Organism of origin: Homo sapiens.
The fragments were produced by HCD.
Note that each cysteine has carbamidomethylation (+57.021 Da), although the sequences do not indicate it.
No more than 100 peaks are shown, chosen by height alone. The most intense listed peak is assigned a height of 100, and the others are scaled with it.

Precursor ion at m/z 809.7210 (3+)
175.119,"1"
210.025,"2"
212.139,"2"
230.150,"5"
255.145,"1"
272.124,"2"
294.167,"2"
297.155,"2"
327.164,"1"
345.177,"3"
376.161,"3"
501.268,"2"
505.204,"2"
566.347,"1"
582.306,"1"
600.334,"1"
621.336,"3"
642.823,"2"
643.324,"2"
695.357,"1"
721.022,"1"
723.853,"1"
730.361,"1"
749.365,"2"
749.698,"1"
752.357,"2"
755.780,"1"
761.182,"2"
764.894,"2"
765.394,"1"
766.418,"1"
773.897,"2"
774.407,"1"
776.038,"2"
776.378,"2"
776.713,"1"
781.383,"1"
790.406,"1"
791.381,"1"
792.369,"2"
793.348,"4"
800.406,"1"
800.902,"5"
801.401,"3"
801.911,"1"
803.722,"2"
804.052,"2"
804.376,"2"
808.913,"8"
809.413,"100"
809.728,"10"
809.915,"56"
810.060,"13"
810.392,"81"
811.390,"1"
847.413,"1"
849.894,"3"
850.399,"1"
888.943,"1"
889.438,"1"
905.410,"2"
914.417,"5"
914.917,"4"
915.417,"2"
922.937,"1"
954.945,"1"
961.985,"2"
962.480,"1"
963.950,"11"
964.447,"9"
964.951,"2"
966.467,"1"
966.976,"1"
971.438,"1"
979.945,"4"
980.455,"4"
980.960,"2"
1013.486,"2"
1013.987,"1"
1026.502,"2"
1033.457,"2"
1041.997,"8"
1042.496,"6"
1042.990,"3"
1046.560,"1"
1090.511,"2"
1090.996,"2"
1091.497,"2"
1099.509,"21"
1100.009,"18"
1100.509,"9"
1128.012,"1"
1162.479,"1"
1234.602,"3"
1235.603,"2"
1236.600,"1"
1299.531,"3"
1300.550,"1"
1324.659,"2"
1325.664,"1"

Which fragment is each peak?
y3 +HGY 376.161, y4 +E 505.204, y9 1162.479, y10 +H 1299.531, y13^2 +TGK 793.348, y14^2 +I 849.894, y15^2 +E 914.417, y16^2 +V 963.950, y17^2 +V 1013.486, y18^2 +G 1041.997, y19^2 +D 1099.509, y20^3 +K 776.038, b2 +TK 230.150, b3 +D 345.177, b5 +GV 501.268, b6 +V 600.334, b17^2 961.985, b18^2 +E 1026.502, y15-H2O^2 905.410, y16-H2O^2 954.945, y19-H2O^2 1090.511, y19-NH3^2 1090.996, b2-H2O 212.139, b3-H2O 327.164, precursor-H2O^3 803.722, precursor^3 809.728, internal-DGV 272.124, y20^3+i 776.378, y20^3+2i 776.713, precursor-H2O^3+i 804.052, precursor^3+i 810.060, y14^2+i 850.399, y15^2+i 914.917, y15^2+2i 915.417, b17^2+i 962.480, y16^2+i 964.447, y16^2+2i 964.951, y17^2+i 1013.987, y18^2+i 1042.496, y18^2+2i 1042.990, y19-NH3^2+i 1091.497, y19^2+i 1100.009, y19^2+2i 1100.509

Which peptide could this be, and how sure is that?
TKDGVVEITGKHEERQDEHGY 99%